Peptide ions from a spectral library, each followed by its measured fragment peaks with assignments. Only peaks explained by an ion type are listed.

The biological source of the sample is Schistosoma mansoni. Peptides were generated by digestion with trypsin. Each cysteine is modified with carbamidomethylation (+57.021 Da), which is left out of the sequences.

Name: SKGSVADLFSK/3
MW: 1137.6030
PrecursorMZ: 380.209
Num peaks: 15
84.081 38 K-NH3 immonium
86.097 100 L/I immonium
88.040 5 D immonium
120.081 25 F immonium
129.102 40 y1-H2O
130.086 10 y1-NH3
147.113 22 y1
234.145 19 y2
342.176 4 b4-H2O
360.189 3 b4
431.260 12 a5
441.245 3 b5-H2O
459.256 5 b5
494.297 8 y4
609.324 10 y5
Posterior probability: 99%